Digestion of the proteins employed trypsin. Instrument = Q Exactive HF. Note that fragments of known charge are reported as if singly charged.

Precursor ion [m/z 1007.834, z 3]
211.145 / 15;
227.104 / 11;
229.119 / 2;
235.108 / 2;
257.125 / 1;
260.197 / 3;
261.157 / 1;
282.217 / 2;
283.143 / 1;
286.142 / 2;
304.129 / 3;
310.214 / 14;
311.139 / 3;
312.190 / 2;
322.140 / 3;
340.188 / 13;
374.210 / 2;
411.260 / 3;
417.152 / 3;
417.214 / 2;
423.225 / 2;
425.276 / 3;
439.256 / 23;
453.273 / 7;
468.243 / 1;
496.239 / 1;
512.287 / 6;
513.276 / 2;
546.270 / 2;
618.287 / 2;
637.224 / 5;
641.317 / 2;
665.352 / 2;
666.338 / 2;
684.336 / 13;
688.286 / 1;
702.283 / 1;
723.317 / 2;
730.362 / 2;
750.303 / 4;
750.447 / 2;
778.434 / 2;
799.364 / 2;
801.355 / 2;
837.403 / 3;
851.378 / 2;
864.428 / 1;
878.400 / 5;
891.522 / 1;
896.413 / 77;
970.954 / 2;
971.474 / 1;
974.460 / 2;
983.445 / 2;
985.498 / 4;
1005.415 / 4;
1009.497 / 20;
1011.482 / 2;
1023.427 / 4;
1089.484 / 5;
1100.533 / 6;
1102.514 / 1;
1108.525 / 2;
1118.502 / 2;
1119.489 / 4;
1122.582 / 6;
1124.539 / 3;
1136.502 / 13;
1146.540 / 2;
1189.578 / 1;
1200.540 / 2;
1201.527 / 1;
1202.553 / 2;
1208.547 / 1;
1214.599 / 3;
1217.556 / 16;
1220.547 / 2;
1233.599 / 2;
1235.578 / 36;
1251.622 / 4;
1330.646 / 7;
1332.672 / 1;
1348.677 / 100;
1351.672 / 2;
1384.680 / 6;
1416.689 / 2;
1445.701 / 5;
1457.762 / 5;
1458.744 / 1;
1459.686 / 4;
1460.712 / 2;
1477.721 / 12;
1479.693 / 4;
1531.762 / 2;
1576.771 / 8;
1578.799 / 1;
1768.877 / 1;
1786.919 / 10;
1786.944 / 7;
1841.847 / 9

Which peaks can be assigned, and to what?
260.197,y2 +LK
512.287,y4 +HD
684.336,y6 +GD
799.364,y7 +D
896.413,y8 +P
1009.497,y9 +L
1122.582,y10 +I
1251.622,y11 +E
1348.677,y12 +P
1477.721,y13 +E
1576.771,y14 +V
1786.919,y16 +PI
235.108,b2 +YA
322.140,b3 +S
723.317,b6 +IC[+57.0215]Q
851.378,b7 +Q
1023.427,b9 +N[+0.9840]G
1136.502,b10 +L
1235.578,b11 +V
1445.701,b13 +PI
878.400,y8-18
496.239,y9-18^2
1233.599,y11-18
1330.646,y12-18
666.338,y12-17^2
1459.686,y13-18
1460.712,y13-17
730.362,y13-18^2
304.129,b3-18
417.214,b4-18
1005.415,b9-18
1118.502,b10-18
1119.489,b10-17
1217.556,b11-18
211.145,PI internal
227.104,EP internal
229.119,VE internal
257.125,QQ internal
286.142,N[+0.9840]GL internal
310.214,LVP internal
340.188,PEI internal
439.256,PIVE internal
453.273,PEIL internal
637.224,PDGDHD internal
665.352,PIVEPE internal

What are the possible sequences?
YASIC[+57.0215]QQN[+0.9840]GLVPIVEPEILPDGDHDLK
Match probability: 0.95

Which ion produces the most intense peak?
mz=1348.677; ion=y12; description=the last 12 residues (PEILPDGDHDLK), charge 1+